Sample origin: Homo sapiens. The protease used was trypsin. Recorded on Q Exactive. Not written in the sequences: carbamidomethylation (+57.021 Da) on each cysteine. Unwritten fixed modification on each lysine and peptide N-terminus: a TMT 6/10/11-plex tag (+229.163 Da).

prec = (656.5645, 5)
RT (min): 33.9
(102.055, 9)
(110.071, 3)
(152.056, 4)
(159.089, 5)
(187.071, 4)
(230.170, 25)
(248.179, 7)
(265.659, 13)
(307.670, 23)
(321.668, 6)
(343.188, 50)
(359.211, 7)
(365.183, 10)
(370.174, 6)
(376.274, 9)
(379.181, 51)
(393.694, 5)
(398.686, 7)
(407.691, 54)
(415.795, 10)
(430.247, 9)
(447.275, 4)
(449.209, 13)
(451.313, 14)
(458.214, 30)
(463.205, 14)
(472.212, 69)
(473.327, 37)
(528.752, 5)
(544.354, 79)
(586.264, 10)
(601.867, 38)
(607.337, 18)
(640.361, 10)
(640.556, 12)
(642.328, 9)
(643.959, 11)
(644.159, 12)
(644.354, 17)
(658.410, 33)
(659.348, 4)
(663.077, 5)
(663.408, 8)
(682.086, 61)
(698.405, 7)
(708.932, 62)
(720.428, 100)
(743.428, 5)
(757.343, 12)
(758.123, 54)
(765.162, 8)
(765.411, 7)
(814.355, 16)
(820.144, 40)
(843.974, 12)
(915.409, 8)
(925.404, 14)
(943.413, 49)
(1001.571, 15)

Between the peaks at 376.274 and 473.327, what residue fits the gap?
Gap of 97.053 observed, consistent with residue mass 97.053 for proline (P).

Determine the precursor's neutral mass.
3277.786 Da, i.e. (m/z − 1.00728) × 5.

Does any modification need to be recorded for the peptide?
Yes. To report: oxidation on M3.

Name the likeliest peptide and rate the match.
EAM[+15.9949]EDGEIDGNKVTLDWAKPK
P(correct): 0.99
Close rivals: none close

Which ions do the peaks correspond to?
ion	m/z
y13+++	720.428
y5++	544.354
y8++	708.932
y12+++	682.086
y14+++	758.123
b7-CH4SO+	943.413
y16+++	820.144
y6++	601.867
y2+	473.327
y7++	658.410
cleaved tag	230.170
int DGNK	644.354
y4++	451.313
y3++	415.795
y1+	376.274
b4-CH4SO+	642.328
b2+	430.247
Imm-E	102.055
y11+++ isotope	663.408
b1+	359.211
Imm-W	159.089
y11+++	663.077
int GE	187.071

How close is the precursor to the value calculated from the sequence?
The m/z calculates to 656.5608, so the error is +5.7 ppm.

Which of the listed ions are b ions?
b1 and b2.

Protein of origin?
Nucleolin (NCL, P19338), residues 628 to 648.

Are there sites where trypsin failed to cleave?
Cleavage was missed after K12, for a total of 1.